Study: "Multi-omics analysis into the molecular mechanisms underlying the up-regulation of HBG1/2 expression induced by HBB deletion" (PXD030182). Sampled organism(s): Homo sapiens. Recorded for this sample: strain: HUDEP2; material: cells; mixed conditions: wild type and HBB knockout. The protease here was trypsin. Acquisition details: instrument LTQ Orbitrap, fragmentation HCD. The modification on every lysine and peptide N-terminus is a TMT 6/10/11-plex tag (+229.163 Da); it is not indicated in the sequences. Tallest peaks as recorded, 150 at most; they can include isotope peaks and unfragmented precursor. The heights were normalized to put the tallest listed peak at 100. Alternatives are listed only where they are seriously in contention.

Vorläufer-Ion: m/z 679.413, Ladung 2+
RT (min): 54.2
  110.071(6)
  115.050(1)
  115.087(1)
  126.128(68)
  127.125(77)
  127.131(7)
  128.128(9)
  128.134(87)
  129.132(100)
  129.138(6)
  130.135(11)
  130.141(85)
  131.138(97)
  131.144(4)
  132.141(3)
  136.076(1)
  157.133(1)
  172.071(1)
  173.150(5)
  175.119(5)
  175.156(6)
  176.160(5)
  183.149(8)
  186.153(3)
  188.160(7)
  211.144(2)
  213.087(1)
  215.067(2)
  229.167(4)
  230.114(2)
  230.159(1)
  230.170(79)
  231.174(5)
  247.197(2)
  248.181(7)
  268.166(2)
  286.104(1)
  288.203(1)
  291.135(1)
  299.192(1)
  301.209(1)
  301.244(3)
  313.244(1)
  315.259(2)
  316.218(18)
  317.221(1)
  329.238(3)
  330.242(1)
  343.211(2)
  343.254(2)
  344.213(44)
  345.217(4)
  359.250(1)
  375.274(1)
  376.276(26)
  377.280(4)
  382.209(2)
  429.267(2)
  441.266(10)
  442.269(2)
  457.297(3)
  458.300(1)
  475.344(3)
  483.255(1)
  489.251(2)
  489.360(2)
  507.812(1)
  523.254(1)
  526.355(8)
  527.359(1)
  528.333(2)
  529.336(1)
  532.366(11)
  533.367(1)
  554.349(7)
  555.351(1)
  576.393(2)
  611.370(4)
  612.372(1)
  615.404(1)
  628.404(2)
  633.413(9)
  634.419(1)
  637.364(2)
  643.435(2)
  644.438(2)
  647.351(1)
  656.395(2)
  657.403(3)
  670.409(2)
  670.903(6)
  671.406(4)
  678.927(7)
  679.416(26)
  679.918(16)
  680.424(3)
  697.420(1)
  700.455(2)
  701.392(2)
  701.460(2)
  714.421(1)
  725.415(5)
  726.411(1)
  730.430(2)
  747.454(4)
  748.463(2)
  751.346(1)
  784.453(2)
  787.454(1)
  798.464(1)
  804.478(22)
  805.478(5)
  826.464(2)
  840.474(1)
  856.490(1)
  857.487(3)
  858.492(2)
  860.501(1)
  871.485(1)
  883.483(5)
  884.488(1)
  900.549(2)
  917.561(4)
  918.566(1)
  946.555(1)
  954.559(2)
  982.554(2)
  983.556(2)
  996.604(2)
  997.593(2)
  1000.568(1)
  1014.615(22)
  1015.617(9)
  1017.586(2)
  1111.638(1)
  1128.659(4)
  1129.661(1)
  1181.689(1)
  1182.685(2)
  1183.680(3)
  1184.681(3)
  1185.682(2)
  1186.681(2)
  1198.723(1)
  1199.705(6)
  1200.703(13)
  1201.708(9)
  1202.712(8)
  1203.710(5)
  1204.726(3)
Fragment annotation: 376.276: y1 | 475.344: y2 | 532.366: y3 | 633.413: y4 | 747.454: y5 | 804.478: y6 | 917.561: y7 | 1014.615: y8 | 507.812: y8++ | 344.213: b1 | 441.266: b2 | 554.349: b3 | 611.370: b4 | 725.415: b5 | 826.464: b6 | 883.483: b7 | 982.554: b8 | 359.250: y1-NH3 | 615.404: y4-H2O | 730.430: y5-NH3 | 787.454: y6-NH3 | 996.604: y8-H2O | 997.593: y8-NH3 | 316.218: a1 | 526.355: a3 | 697.420: a5 | 798.464: a6 | 954.559: a8 | 670.409: precursor-H2O++ | 670.903: precursor-NH3++ | 679.416: precursor++ | 172.071: internal-GN | 183.149: internal-PI-CO | 211.144: internal-PI | 268.166: internal-PIG | 382.209: internal-PIGN | 483.255: internal-PIGNT | 230.170: whole tag | 126.128: reporter | 127.125: reporter | 127.131: reporter | 128.128: reporter | 128.134: reporter | 129.132: reporter | 129.138: reporter | 130.135: reporter | 130.141: reporter | 131.138: reporter | 131.144: reporter | 132.141: reporter isotope | 231.174: whole tag isotope | 317.221: a1 isotope | 345.217: b1 isotope | 377.280: y1 isotope | 442.269: b2 isotope | 527.359: a3 isotope | 533.367: y3 isotope | 555.351: b3 isotope | 612.372: b4 isotope | 634.419: y4 isotope | 671.406: precursor-NH3++ isotope | 679.918: precursor++ isotope | 680.424: precursor++ 2nd isotope | 748.463: y5 isotope | 805.478: y6 isotope | 884.488: b7 isotope | 918.566: y7 isotope | 983.556: b8 isotope | 1015.617: y8 isotope
Best candidate: NPIGNTGVK
Probability correct: 0.99
Calculated mass: 1356.8131 Da
Matched intensity: 82%
Bonds covered: 8 of 8
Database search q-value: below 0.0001
Protein match: NACHT, LRR and PYD domains-containing protein 2 (NLRP2, Q9NX02)
Species: Homo sapiens
Further peaks fit a co-eluting peptide: VQAQGPGLK (2+, m/z 678.43): 457.297: b2 | 489.360: y2 | 528.333: b3 | 643.435: y4 | 656.395: b4 | 700.455: y5